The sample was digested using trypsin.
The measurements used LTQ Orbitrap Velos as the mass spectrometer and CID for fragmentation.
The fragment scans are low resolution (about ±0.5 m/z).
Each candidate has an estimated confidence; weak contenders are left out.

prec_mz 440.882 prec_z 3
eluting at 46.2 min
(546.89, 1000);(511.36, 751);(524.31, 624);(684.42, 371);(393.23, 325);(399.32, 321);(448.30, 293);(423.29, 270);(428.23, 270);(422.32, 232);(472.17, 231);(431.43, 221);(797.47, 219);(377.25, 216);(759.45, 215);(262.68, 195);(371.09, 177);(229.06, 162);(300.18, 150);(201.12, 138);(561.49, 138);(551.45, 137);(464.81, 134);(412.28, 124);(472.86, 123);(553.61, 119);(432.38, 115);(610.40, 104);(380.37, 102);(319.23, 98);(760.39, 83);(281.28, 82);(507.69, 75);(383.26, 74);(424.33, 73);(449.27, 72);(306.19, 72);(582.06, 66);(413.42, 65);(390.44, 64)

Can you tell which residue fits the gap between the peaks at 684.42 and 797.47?
They sit 113.05 apart, and that matches leucine or isoleucine (L/I) (residue mass 113.08).

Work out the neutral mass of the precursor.
The calculation (m/z − 1.00728) × 3 returns 1319.624 Da.

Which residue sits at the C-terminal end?
Arginine, written R.

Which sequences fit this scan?
DLAPTDAIM[+15.9949]AMR (confidence 85%); DLAPTDAIMAM[+15.9949]R (confidence 10%)
Too few site-determining ions to place the modification firmly.

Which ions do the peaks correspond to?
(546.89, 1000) [y_10²⁺];(511.36, 751) [y_9²⁺];(524.31, 624) [y_4];(684.42, 371) [b_7];(393.23, 325) [?];(399.32, 321) [b_8²⁺];(448.30, 293) [?];(423.29, 270) [?];(428.23, 270) [?];(422.32, 232) [?];(472.17, 231) [?];(431.43, 221) [?];(797.47, 219) [b_8];(377.25, 216) [y_3];(759.45, 215) [?];(262.68, 195) [y_4²⁺];(371.09, 177) [?];(229.06, 162) [?];(300.18, 150) [b_3];(201.12, 138) [a_2];(561.49, 138) [?];(551.45, 137) [?];(464.81, 134) [?];(412.28, 124) [y_7²⁺];(472.86, 123) [b_9²⁺];(553.61, 119) [?];(432.38, 115) [?];(610.40, 104) [?];(380.37, 102) [?];(319.23, 98) [y_5²⁺];(760.39, 83) [?];(281.28, 82) [?];(507.69, 75) [?];(383.26, 74) [?];(424.33, 73) [?];(449.27, 72) [?];(306.19, 72) [y_2];(582.06, 66) [?];(413.42, 65) [?];(390.44, 64) [b_8-H2O²⁺]

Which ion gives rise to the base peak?
The ion at m/z 546.89 is y_10²⁺, corresponding to the last 10 residues (APTDAIMAMR), charge 2+.

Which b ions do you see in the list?
b3, b7, b8 and b9.

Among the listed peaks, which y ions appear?
y2, y3, y4, y5, y7, y9 and y10.